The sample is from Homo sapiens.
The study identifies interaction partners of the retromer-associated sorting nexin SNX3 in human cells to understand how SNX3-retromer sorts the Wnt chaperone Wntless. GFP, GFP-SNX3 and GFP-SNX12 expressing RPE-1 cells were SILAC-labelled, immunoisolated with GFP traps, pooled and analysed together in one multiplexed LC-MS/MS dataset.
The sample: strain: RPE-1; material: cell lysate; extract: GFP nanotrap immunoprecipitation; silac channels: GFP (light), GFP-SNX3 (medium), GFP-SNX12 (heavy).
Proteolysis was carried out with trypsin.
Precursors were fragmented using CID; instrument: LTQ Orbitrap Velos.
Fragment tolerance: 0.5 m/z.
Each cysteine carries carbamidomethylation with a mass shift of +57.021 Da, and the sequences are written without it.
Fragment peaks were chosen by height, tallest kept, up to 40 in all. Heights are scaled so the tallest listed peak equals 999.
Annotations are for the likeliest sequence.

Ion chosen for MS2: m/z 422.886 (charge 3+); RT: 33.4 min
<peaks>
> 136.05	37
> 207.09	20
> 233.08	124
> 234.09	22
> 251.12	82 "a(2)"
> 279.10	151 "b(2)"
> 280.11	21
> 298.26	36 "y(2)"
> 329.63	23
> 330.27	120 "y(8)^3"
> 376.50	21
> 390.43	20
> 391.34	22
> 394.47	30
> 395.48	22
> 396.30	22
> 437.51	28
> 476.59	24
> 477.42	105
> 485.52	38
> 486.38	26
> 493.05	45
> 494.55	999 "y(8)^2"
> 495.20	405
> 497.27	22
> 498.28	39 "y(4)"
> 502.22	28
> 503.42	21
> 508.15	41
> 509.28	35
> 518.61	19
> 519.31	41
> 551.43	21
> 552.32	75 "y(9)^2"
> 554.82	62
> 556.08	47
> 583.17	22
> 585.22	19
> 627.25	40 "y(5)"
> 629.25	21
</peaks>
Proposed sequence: YDPQK(+8.01)EAELR(+10.01)
Chance of being right: 0.95
Calculated monoisotopic mass: 1265.6371 Da; Cleavages seen: 5 of 9; Protein: Calponin-2 (CNN2, Q99439); Location: 26-35; Observed mass: 1265.636 Da